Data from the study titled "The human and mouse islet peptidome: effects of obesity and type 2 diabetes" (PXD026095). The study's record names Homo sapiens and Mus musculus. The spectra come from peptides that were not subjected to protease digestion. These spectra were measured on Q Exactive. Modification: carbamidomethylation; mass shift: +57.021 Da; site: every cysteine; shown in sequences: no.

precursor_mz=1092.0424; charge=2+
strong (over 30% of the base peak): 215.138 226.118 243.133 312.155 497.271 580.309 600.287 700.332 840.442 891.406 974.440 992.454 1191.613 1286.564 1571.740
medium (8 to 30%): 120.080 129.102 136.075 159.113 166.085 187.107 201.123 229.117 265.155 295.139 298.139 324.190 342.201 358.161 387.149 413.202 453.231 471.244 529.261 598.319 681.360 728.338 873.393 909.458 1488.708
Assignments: 166.09 [y1] | 265.16 [y2] | 1191.61 [y11] | 243.13 [b2] | 342.20 [b3] | 471.24 [b4] | 600.29 [b5] | 728.34 [b6] | 891.41 [b7] | 992.45 [b8] | 1488.71 [b13] | 324.19 [b3-H2O] | 453.23 [b4-H2O] | 873.39 [b7-H2O] | 974.44 [b8-H2O] | 1571.74 [b14-H2O] | 215.14 [a2] | 159.11 [int. SV-CO] | 187.11 [int. SV] | 201.12 [int. SL] | 226.12 [int. PQ] | 229.12 [int. VE] | 358.16 [int. VEE] | 387.15 [int. EEQ] | 497.27 [int. PQSLA] | 598.32 [int. PQSLAT] | 120.08 [imm F] | 136.08 [imm Y]
Interpretation: EIVEEQYTPQSLATLESVF (near certain, 99%)
Theoretical neutral mass: 2182.0681 Da; Precursor error: +1.0 ppm; Intensity explained: 73%; Bonds covered: 10 of 18; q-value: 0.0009